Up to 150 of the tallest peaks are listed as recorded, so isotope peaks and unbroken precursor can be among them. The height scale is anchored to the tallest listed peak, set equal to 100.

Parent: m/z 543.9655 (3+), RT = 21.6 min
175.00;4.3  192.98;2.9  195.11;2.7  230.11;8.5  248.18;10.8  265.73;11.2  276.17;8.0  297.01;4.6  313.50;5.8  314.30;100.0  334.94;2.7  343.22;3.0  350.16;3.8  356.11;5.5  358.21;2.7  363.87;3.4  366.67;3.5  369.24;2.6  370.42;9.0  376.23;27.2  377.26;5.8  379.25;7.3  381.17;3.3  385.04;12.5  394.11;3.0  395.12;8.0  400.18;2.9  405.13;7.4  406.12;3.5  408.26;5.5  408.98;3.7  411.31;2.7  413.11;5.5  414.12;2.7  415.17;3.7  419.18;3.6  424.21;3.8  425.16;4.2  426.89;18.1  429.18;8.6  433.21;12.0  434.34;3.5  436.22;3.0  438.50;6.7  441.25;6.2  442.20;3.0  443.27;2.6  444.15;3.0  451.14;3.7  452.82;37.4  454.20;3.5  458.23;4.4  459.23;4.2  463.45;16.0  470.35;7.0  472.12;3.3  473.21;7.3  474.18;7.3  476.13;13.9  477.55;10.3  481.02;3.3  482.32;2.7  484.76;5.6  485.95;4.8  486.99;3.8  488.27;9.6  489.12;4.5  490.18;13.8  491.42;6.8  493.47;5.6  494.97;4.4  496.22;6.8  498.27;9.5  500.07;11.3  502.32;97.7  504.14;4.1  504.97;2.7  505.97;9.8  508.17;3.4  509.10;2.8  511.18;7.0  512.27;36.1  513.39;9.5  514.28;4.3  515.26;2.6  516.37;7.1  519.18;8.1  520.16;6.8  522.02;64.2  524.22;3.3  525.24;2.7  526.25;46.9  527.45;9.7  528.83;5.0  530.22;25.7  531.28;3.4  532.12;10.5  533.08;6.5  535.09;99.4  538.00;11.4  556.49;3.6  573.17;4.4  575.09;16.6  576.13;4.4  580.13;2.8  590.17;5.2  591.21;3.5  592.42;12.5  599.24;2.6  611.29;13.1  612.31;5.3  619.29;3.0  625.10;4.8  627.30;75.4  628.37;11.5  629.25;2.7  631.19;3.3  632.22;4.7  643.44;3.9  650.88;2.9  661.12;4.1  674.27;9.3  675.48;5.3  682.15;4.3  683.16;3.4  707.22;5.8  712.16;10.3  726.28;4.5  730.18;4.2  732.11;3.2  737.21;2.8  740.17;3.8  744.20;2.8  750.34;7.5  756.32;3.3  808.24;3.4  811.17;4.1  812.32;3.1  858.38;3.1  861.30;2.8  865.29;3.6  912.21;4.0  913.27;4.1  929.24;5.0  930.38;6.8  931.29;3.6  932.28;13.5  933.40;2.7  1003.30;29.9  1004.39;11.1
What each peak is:
* 376.23 = y1
* 433.21 = y2
* 530.22 = y3
* 265.73 = y3++
* 627.30 = y4
* 314.30 = y4++
* 505.97 = y7++
* 452.82 = b6++
* 1003.30 = b7
* 502.32 = b7++
* 512.27 = y3-H2O
* 535.09 = a3
* 538.00 = precursor-H2O+++
* 434.34 = y2 isotope
* 513.39 = y3-H2O isotope
* 531.28 = y3 isotope
* 628.37 = y4 isotope
* 1004.39 = b7 isotope
Best candidate: (+229.16)-M(+15.99)EGGHFVPPGK(+229.16)
How sure: near certain
Other contenders: -
Modifications: a TMT 6/10/11-plex tag on the N-terminus, oxidation on M1 and a TMT 6/10/11-plex tag on K11 | Mass error: -0.2 ppm | Matched intensity: 42% | Backbone bonds with an ion: 6 of 10 | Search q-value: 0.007 | Taxon: Homo sapiens | Neutral mass: 1628.875 Da | Stretches of unproven order: M1-G4, H5-F6

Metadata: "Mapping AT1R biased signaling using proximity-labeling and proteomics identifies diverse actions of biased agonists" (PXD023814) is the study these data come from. This sample is of Homo sapiens origin. Sample details: material: cells (streptavidin-enriched proximity-labeled proteins); genotype: doxycycline-inducible AT1R-APEX overexpression; extract: biotin-streptavidin enrichment; method: TMT multiplexed labeling, Orbitrap. Digestion enzyme: trypsin. Precursors were fragmented using CID. MS2 resolution: low (0.5 m/z tolerance).